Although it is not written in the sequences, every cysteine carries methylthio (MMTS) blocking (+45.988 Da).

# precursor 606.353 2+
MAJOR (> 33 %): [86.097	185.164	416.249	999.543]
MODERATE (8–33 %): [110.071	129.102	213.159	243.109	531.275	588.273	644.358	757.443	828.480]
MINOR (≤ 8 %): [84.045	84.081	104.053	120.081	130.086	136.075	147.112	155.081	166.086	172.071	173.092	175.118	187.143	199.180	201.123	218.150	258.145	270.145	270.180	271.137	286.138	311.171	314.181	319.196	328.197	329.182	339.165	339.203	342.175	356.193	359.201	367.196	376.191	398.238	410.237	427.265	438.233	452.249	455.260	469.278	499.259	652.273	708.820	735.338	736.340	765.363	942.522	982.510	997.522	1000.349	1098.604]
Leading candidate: LVRALFYMAK - 85%
Formula: C58H94N14O12S; Theoretical neutral mass: 1210.6896 Da; Bond coverage: 4 of 9; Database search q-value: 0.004; Protein: Probable 26S proteasome subunit YTA6 (YTA6, P40328); Residues: 551-560; Observed mass: 1210.691 Da
Marked peaks:
84.081,immonium K-NH3
86.097,immonium L/I
104.053,immonium M
120.081,immonium F
129.102,y1-H2O
130.086,y1-NH3
136.075,immonium Y
147.112,y1
185.164,a2
201.123,y2-NH3
213.159,b2
218.150,y2
982.510,y8-NH3
999.543,y8
1098.604,y9

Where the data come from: The sample analysed here came from Saccharomyces cerevisiae. Experimental condition: material: whole cell lysate, affinity pulldown eluate; medium: YPD; time: mid-exponential phase. The peptides result from digestion with trypsin. MS used: Q Exactive.